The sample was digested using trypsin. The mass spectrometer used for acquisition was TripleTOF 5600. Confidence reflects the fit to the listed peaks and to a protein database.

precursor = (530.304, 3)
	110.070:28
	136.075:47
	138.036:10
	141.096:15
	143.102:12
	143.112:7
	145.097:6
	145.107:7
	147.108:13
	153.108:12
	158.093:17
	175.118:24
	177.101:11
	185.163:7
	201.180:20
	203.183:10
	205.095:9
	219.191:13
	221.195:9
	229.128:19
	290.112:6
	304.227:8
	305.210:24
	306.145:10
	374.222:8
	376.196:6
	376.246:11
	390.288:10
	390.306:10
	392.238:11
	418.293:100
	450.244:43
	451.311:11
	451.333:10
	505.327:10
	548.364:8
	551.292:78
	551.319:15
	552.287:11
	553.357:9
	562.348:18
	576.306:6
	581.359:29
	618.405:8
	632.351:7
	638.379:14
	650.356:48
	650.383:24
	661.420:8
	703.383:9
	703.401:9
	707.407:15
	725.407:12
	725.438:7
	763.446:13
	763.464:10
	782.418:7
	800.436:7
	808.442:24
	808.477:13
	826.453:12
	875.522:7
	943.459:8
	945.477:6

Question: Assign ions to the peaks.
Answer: {"136.08": "immonium Y", "158.09": "y1-17", "175.12": "y1", "177.10": "internal GF-28", "205.10": "internal GF", "229.13": "y2-17", "305.21": "whole tag", "306.15": "internal TGF", "376.20": "y3-17", "390.31": "a1", "418.29": "b1", "450.24": "y4", "551.29": "y5", "553.36": "a2", "581.36": "b2", "632.35": "y6-18", "638.38": "b3", "650.36": "y6", "707.41": "b4-18", "725.41": "b4", "763.45": "y7", "808.44": "b5-18", "826.45": "b5"}

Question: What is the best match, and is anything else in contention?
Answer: [iTRAQ8plex]-LYGSTLVTGFAR
ID confidence: 99%

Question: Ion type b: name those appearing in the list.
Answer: b1, b2, b3, b4 and b5.

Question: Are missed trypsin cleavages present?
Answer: None.

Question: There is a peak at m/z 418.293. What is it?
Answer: The peak at m/z 418.293 is the ion b1, which here means the first residue (L), charge 1+.

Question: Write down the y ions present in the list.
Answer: y1, y4, y5, y6 and y7.